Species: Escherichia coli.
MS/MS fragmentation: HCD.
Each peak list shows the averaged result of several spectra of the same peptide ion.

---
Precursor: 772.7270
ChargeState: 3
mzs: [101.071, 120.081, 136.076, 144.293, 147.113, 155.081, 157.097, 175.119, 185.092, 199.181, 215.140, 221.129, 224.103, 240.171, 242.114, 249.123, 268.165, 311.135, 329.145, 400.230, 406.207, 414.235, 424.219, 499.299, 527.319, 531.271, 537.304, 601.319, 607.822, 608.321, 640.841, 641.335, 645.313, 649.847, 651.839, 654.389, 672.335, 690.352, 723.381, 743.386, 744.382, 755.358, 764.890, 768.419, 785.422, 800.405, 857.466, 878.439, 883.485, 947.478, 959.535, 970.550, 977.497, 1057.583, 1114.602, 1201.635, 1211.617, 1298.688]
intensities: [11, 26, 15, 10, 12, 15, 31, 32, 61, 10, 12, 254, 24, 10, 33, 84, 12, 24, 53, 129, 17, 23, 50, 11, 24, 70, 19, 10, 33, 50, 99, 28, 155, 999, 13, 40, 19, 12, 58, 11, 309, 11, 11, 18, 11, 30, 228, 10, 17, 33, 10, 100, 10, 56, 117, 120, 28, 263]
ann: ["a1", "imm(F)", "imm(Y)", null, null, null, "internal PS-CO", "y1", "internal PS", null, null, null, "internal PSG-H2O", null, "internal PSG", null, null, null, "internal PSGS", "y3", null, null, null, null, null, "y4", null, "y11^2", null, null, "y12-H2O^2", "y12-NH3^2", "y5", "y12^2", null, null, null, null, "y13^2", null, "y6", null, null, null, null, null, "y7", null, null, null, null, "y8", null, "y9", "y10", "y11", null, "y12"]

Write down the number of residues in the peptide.
20 residues long.

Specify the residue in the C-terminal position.
Arginine (R).

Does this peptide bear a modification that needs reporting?
No.

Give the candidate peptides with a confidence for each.
QQHYSRAFPSGSLIVNMPQR
Estimated confidence: 0.99

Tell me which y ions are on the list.
y1, y3, y4, y5, y6, y7, y8, y9, y10, y11, y12 and y13.

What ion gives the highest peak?
Peak m/z 649.847 -> y12^2: the last 12 residues (PSGSLIVNMPQR), charge 2+.

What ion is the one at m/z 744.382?
Peak m/z 744.382 -> y6: the last 6 residues (VNMPQR), charge 1+.